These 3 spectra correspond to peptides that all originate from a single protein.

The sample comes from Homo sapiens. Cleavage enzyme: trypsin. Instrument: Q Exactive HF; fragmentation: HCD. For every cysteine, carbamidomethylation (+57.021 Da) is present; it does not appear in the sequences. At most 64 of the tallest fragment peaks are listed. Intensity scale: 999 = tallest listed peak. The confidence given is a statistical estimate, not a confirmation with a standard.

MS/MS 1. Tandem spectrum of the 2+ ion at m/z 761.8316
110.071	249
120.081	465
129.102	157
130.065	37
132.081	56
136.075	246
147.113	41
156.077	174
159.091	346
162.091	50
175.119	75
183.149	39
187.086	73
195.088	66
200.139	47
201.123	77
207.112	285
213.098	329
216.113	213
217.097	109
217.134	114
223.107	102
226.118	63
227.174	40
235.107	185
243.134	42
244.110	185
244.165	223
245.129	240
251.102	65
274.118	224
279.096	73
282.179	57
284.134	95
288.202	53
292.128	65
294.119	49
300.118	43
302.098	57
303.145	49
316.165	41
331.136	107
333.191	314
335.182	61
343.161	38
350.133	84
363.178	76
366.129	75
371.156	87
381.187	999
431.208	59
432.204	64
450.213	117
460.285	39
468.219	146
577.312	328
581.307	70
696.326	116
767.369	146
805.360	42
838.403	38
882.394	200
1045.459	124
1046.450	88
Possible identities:
* FSGWYDADLSPAGH [0.99]
Annotated peaks: 110.071 [immonium H]; 120.081 [immonium F]; 136.075 [immonium Y]; 156.077 [y1+]; 159.091 [immonium W]; 195.088 [y2-H2O+]; 201.123 [internal LS]; 207.112 [a2+]; 213.098 [y2+]; 217.097 [b2-H2O+]; 226.118 [internal PAG]; 235.107 [b2+]; 251.102 [internal YD-CO]; 274.118 [b3-H2O+]; 279.096 [internal YD]; 284.134 [y3+]; 292.128 [b3+]; 302.098 [internal DAD]; 350.133 [internal YDA]; 363.178 [y4-H2O+]; 381.187 [y4+]; 450.213 [y5-H2O+]; 468.219 [y5+]; 581.307 [y6+]; 696.326 [y7+]; 767.369 [y8+]; 882.394 [y9+]; 1045.459 [y10+]

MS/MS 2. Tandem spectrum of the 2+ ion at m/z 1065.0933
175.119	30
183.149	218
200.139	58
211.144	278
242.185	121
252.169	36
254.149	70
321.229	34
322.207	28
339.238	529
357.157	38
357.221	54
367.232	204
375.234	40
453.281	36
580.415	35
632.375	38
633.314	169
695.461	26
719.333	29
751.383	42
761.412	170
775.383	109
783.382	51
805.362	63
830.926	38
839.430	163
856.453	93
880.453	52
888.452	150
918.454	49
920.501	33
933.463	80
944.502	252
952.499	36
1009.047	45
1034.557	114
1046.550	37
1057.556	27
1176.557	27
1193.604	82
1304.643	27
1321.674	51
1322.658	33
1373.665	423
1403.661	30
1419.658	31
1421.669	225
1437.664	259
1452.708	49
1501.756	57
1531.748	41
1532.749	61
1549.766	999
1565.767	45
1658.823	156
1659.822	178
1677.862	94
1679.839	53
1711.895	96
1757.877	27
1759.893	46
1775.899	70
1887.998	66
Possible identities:
* LKPIKPMQFLGDEETVRK [0.99]
Annotated peaks: 183.149 [internal PI-CO]; 211.144 [internal PI]; 242.185 [b2+]; 321.229 [b3-H2O+]; 322.207 [b3-NH3+]; 339.238 [b3+]; 357.157 [internal PMQ]; 357.221 [internal TVR]; 580.415 [b5+]; 632.375 [y5+]; 761.412 [y6+]; 775.383 [y13++]; 830.926 [y14-NH3++]; 839.430 [y14++]; 933.463 [y8+]; 944.502 [y16++]; 1046.550 [y9+]; 1193.604 [y10+]; 1304.643 [y11-NH3+]; 1321.674 [y11+]; 1452.708 [y12+]; 1531.748 [y13-H2O+]; 1532.749 [y13-NH3+]; 1549.766 [y13+]; 1677.862 [y14+]; 1887.998 [y16+]

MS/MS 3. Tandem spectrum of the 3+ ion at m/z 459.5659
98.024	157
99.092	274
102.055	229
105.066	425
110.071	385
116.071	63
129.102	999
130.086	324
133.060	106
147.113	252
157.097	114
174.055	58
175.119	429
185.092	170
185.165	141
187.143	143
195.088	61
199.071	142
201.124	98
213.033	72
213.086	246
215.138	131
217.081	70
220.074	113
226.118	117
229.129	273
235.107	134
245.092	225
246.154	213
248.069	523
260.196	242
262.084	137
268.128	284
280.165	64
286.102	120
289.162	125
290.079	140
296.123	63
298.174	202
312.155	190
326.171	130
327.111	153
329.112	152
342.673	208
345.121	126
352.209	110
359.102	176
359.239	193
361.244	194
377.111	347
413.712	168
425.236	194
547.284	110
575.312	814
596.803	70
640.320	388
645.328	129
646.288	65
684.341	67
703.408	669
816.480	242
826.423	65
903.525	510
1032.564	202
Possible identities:
* PSCESLKDTIAR [0.99]
Annotated peaks: 102.055 [immonium E]; 157.097 [a2+]; 175.119 [y1+]; 185.092 [b2+]; 229.129 [y2-NH3+]; 246.154 [y2+]; 327.111 [b3-H2O+]; 345.121 [b3+]; 352.209 [y6++]; 359.102 [internal SCE-H2O]; 359.239 [y3+]; 377.111 [internal SCE]; 575.312 [y5+]; 596.803 [y10++]; 640.320 [y11++]; 703.408 [y6+]; 903.525 [y8+]; 1032.564 [y9+]

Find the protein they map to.
Phosphoglycerate mutase 1 (PGAM1, P18669).

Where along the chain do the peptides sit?
FSGWYDADLSPAGH (22-35), PSCESLKDTIAR (151-162), LKPIKPMQFLGDEETVRK (224-241).

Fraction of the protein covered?
44 of 254 residues; coverage 17%.